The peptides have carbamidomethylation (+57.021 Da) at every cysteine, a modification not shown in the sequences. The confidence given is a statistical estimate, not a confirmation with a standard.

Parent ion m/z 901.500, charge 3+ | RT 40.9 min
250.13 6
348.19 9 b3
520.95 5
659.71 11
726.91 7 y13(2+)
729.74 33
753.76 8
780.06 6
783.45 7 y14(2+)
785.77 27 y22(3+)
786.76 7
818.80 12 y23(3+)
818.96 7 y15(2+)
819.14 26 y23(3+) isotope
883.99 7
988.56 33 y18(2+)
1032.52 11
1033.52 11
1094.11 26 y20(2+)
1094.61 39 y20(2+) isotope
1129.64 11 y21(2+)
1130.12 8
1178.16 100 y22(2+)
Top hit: TFVPAPNPLEALSIPVLDRPDALTR
How sure: fairly high
Formula: C123H200N32O36
Calculated monoisotopic mass: 2701.4803 Da
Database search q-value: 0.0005
Protein: Lipoprotein (MXAN_3103, Q1D7R7)
Location: 71-95
Observed mass: 2701.478 Da

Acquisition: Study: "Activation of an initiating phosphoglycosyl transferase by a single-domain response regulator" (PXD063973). The sample comes from Myxococcus xanthus DK 1622. Experimental condition: strain: DK1622 background; material: cells. Protein cleavage by trypsin. The fragmentation method was HCD, and the measurements were made on Orbitrap Exploris 480.